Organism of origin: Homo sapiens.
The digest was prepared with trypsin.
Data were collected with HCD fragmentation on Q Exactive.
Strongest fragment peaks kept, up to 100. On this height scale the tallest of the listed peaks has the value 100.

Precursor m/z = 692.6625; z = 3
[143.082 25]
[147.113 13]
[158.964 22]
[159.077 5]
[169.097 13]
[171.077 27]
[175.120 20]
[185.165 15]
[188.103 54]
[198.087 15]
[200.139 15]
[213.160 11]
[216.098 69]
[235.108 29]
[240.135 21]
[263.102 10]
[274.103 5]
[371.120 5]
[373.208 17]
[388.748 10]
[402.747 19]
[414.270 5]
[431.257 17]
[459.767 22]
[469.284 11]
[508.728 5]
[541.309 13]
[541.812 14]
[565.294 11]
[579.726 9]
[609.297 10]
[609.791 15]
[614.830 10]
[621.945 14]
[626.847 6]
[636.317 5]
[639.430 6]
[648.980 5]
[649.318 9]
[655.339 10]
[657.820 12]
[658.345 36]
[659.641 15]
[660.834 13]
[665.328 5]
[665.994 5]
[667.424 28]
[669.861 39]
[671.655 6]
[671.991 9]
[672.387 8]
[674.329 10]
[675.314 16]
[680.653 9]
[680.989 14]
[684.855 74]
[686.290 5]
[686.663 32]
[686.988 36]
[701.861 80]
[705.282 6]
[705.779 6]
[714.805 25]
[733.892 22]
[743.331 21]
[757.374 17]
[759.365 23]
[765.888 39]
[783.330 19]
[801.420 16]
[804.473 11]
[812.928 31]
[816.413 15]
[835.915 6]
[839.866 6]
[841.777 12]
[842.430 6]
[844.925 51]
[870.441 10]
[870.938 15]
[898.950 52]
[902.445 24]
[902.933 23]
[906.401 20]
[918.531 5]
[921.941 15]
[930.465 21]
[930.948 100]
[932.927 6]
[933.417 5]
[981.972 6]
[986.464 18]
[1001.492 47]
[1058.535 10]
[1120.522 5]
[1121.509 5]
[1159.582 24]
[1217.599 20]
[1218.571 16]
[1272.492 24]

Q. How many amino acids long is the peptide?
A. A total of 20 residues.

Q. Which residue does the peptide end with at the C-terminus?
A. Arginine (R).

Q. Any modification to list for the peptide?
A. Yes: deamidation on N4 and oxidation on M10.

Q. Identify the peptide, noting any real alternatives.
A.
#1 NTGN(+0.98)GTQSSM(+15.99)GSPLTRPTPR, 98%

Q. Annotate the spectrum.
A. 175.120 -> y1 | 469.284 -> y8(2+) | 541.309 -> y10(2+) | 614.830 -> y11(2+) | 658.345 -> y12(2+) | 701.861 -> y13(2+) | 765.888 -> y14(2+) | 816.413 -> y15(2+) | 844.925 -> y16(2+) | 902.445 -> y17(2+) | 930.948 -> y18(2+) | 216.098 -> b2 | 669.861 -> y13-CH4SO(2+) | 733.892 -> y14-CH4SO(2+) | 757.374 -> y14-NH3(2+) | 812.928 -> y16-CH4SO(2+) | 835.915 -> y16-H2O(2+) | 870.441 -> y17-CH4SO(2+) | 898.950 -> y18-CH4SO(2+) | 921.941 -> y18-H2O(2+) | 198.087 -> b2-H2O | 371.120 -> b4-NH3 | 188.103 -> a2 | 686.663 -> p-H2O(3+) | 686.988 -> p-NH3(3+) | 274.103 -> internal TGN(+0.98) | 541.812 -> y10(2+) 13C | 870.938 -> y17-CH4SO(2+) 13C

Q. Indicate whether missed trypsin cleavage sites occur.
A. No.

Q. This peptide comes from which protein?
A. CLIP-associating protein 2 (CLASP2, O75122), residues 881 to 900.

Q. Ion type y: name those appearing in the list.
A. y1, y8, y10, y11, y12, y13, y14, y15, y16, y17 and y18.

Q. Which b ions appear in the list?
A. b2.